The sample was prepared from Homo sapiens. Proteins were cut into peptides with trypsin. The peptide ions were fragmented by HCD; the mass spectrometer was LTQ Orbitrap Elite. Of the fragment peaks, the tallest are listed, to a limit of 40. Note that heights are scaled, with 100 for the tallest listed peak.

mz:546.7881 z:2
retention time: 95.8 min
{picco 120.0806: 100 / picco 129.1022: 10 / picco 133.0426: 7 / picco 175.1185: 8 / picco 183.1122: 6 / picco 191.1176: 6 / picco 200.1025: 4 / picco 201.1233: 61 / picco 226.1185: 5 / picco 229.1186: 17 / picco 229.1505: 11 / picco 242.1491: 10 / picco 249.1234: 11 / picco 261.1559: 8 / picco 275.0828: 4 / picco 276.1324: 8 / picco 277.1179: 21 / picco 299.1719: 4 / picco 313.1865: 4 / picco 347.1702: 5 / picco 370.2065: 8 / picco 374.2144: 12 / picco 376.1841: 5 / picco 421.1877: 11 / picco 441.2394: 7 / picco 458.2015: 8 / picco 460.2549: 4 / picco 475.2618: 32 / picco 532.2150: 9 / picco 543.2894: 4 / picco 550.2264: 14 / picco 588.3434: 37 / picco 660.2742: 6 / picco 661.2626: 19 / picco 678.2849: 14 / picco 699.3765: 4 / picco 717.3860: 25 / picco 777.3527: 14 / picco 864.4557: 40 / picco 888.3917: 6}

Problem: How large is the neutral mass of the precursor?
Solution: Applying (m/z − 1.00728) × 2 yields 1091.562 Da.

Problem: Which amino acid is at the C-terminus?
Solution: R, arginine.

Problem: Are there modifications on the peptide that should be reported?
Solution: No, none to report.

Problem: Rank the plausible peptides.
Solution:
* DIFELTGAAR 99%

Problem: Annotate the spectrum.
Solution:
ion	m/z
imm(F)	120.0806
y1	175.1185
int. GAA	200.1025
a2	201.1233
b2	229.1186
int. FE-CO	249.1234
int. FE	277.1179
y4	374.2144
b3	376.1841
y5	475.2618
y6	588.3434
y7-H2O	699.3765
y7	717.3860
y8	864.4557